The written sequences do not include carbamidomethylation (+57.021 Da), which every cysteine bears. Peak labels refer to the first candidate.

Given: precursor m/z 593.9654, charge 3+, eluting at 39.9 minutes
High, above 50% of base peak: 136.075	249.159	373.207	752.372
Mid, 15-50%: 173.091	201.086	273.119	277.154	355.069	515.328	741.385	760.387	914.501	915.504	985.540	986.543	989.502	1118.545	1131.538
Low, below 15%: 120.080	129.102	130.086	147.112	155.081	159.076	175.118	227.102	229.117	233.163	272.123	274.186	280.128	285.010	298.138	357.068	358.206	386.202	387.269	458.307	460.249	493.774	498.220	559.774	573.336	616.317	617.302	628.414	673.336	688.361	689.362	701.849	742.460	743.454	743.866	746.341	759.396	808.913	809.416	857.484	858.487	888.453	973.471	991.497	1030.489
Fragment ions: 147.11 y1+ | 373.21 y3+ | 741.39 y6+ | 888.45 y7+ | 989.50 y8+ | 1118.55 y9+ | 559.77 y9++ | 616.32 y10++ | 673.34 y11++ | 701.85 y12++ | 752.37 y13++ | 808.91 y14++ | 277.15 b2+ | 129.10 y1-H2O+ | 130.09 y1-NH3+ | 743.87 b13-H2O++ | 249.16 a2+ | 159.08 int(TG) | 227.10 int(PE) | 273.12 int(TGN) | 386.20 int(ITGN) | 120.08 immonium F | 136.08 immonium Y | 809.42 y14++ iso1
Matches: {"YITGNLETFPRDPEK": "99%"}
Monoisotopic mass: 1778.8839 Da | Bond coverage: 11 of 14 | Protein's organism: Homo sapiens | Neutral mass: 1778.874 Da

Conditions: Biological source: Homo sapiens. Precursors were fragmented using HCD.